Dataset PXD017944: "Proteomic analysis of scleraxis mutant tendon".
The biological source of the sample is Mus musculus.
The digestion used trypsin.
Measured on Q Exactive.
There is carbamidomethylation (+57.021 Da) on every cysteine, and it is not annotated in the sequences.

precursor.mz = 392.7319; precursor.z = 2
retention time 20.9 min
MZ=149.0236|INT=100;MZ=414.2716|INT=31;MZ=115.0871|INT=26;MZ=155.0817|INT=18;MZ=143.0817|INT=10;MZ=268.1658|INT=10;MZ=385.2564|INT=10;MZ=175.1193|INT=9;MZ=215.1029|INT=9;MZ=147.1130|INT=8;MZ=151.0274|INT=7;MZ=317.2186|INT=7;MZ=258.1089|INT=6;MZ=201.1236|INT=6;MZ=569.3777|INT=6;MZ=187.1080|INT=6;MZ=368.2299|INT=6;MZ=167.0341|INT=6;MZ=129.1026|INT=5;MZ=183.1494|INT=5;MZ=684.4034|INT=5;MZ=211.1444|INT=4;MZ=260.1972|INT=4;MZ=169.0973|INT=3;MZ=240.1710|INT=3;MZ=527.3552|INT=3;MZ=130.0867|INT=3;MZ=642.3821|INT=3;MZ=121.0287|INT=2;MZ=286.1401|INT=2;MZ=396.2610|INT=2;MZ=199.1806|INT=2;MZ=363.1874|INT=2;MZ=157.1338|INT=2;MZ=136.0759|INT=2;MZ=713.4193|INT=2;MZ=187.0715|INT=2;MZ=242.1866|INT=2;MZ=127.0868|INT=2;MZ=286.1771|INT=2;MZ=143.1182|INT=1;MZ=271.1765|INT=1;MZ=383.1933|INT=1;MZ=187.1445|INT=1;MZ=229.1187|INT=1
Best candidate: AADIPGLK
Certainty: 0.99
Competing matches: nothing close
Mods: none; Chemical formula: C35H61N9O11; Mass error: +0.2 ppm; Bond coverage: 7 of 7; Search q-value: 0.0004; Protein: Tenascin (Tnc, Q80YX1); Stretches of unproven order: none
Explained peaks:
  115.0871 a2
  129.1026 y1-H2O
  130.0867 y1-NH3
  143.0817 b2
  147.1130 y1
  242.1866 y2-H2O
  258.1089 b3
  260.1972 y2
  268.1658 IPG internal
  317.2186 y3
  383.1933 DIPG internal
  396.2610 y4-H2O
  414.2716 y4
  527.3552 y5
  642.3821 y6
  713.4193 y7